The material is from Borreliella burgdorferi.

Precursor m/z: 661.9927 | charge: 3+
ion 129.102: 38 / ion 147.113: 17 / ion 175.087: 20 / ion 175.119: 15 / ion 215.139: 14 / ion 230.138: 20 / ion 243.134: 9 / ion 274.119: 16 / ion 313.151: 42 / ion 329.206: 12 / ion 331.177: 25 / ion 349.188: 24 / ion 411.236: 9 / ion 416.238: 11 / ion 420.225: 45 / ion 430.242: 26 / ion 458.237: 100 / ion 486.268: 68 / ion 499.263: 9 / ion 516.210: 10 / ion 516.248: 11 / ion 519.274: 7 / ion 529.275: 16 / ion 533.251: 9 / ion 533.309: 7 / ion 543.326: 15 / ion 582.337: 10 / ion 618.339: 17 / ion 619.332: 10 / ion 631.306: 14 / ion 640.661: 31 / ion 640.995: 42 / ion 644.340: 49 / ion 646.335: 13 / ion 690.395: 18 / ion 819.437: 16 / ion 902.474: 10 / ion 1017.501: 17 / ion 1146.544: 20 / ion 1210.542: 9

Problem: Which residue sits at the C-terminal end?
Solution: R, arginine.

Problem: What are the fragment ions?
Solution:
- y1 +R, 175.119
- y4 +GPT, 430.242
- y5 +L, 543.326
- y6 +F, 690.395
- y7 +E, 819.437
- y10 +EDM(+15.99), 1210.542
- b5, 533.251
- b6 +L, 646.335
- y8-CH4SO, 902.474
- y9-CH4SO, 1017.501
- y10-CH4SO, 1146.544
- b6-CH4SO, 582.337
- a6, 618.339
- precursor-CH4SO^3, 640.661
- a6 M+1, 619.332
- precursor-CH4SO^3 M+1, 640.995

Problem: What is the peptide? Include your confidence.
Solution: RAASM(+15.99)LKEDM(+15.99)EFLGPTR
Probability: 99%
Could also be: none

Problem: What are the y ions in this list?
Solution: y1, y4, y5, y6, y7 and y10.